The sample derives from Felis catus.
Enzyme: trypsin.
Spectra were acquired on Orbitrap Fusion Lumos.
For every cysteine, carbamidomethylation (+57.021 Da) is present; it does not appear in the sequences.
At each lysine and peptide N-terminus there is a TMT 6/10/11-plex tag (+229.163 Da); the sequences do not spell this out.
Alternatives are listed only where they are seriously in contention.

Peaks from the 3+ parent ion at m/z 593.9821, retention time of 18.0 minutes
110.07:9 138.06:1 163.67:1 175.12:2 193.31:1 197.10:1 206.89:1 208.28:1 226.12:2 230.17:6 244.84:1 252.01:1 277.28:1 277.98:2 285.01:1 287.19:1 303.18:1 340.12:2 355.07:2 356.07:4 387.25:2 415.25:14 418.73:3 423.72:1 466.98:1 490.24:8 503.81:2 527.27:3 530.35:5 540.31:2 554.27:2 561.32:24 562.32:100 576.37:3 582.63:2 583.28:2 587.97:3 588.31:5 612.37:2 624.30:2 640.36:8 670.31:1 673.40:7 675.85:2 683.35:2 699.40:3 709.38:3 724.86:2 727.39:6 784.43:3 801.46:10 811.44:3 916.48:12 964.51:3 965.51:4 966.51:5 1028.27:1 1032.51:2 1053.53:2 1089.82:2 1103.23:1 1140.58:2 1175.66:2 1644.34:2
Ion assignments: immonium H at 110.07, y1 at 175.12, whole tag at 230.17, b1 at 287.19, y2 at 303.18, internal SHD at 340.12, a2 at 387.25, b2 at 415.25, b6-H2O 2+ at 423.72, b7 2+ at 490.24, y9 2+ at 527.27, b8 2+ at 554.27, precursor-H2O 3+ at 587.97, precursor-NH3 3+ at 588.31, a4 at 612.37, b10-H2O 2+ at 624.30, b4 at 640.36, y6 at 673.40, y12 2+ at 683.35, a5 at 699.40, b5-H2O at 709.38, b5 at 727.39, y7-NH3 at 784.43, y7 at 801.46, y8 at 916.48, y9 at 1053.53, y10 at 1140.58
First choice: GQPQSHDQGTLVQR
Conf.: confident, 99%
PTMs: only the fixed ones
Calculated monoisotopic mass: 1778.9226 Da
Mass error: +1.0 ppm
Cleavages seen: 9 of 13
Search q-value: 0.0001
Protein's organism: Felis catus
Observed mass: 1778.924 Da
Order not fixed by the main ion series: P3-Q4, G9-V12